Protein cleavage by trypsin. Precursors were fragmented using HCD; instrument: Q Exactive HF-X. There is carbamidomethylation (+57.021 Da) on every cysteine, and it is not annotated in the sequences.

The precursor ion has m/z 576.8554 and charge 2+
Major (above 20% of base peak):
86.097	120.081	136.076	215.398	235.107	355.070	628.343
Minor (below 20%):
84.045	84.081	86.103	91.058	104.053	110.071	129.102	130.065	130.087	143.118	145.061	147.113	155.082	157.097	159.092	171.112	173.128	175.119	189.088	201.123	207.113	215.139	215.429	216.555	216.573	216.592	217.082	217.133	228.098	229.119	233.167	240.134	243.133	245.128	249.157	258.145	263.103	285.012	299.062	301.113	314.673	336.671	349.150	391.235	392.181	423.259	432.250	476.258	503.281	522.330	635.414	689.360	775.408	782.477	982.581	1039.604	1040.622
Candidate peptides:
#1 IGSLFIVYIK	99%
Modified residues: none
Theoretical neutral mass: 1151.6954 Da
Share of listed intensity explained: 43%
Bonds covered: 8 of 9
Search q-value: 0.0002
Neutral mass: 1151.696 Da
Order taken from the database: Y8-I9
Peak labels: 86.097 imm L/I, 136.076 imm Y, 120.081 imm F, 147.113 y1, 129.102 y1-H2O, 171.112 b2, 782.477 y6, 258.145 b3, 240.134 b3-H2O, 1039.604 y9, 423.259 y3, 130.087 y1-NH3, 522.330 y4, 84.081 imm K-NH3, 635.414 y5, 982.581 y8, 143.118 a2